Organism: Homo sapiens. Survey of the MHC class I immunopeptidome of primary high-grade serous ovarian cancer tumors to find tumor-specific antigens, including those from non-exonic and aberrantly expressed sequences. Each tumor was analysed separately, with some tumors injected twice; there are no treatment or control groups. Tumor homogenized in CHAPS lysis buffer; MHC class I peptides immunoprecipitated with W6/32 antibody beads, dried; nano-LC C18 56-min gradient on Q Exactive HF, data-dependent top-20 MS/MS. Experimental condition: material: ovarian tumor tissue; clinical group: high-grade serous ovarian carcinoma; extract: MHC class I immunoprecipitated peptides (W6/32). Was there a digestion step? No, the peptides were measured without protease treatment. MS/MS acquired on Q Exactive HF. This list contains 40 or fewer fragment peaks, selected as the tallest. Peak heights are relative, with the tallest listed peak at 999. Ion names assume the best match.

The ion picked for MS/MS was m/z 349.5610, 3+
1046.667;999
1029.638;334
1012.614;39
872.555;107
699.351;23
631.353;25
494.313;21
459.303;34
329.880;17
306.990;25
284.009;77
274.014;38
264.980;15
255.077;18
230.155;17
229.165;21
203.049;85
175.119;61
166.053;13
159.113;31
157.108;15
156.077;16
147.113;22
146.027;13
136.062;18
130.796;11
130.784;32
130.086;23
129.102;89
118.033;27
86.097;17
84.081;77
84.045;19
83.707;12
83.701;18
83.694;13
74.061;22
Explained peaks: {"y1 +R": 175.119, "y4 +GVK": 459.303, "y4++": 230.155, "b2++ +RR": 157.108, "b7": 872.555, "p": 1046.667, "Imm-K-NH3": 84.081}
Best hit: RRFKGVKR
Certainty: fairly confident, 90%
Explained intensity: 54%
Taxon: Homo sapiens
Order taken from the database: F3-K4, G5-K7